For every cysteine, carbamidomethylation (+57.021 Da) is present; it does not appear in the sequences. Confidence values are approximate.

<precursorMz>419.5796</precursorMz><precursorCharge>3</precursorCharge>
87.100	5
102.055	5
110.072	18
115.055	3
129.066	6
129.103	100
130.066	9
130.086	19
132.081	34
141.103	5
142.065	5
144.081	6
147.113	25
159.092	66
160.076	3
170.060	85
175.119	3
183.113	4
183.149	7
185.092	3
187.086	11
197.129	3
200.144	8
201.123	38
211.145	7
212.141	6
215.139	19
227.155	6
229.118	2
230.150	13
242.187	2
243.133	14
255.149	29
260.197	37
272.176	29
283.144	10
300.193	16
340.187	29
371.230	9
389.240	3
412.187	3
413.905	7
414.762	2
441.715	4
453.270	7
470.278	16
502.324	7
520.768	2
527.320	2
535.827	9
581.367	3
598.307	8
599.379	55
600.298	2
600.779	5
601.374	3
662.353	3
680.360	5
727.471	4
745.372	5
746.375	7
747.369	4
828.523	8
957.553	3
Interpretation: WIETKPLEIK, confident, 99%
Mods: none
Chemical formula: C60H97N13O16
Calculated monoisotopic mass: 1255.7176 Da
Precursor mass error: -0.5 ppm
Explained intensity: 52%
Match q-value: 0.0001
Stretches of unproven order: I2-E3
Peak identities: imm. E = 102.055; y1-H2O = 129.103; y1-NH3 = 130.086; y1 = 147.113; imm. W = 159.092; y2-H2O = 242.187; y2 = 260.197; a2 = 272.176; y5++ = 300.193; PLE internal = 340.187; y3-H2O = 371.230; y3 = 389.240; precursor-NH3+++ = 413.905; y7++ = 414.762; PLEI internal = 453.270; y8-H2O++ = 470.278; y4 = 502.324; y9++ = 535.827; y5-H2O = 581.367; y5 = 599.379; y6 = 727.471; y7 = 828.523

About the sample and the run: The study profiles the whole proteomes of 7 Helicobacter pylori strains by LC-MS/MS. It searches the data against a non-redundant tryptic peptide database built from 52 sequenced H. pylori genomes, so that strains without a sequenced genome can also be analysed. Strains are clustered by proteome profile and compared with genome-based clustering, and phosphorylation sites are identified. The digest was prepared with trypsin.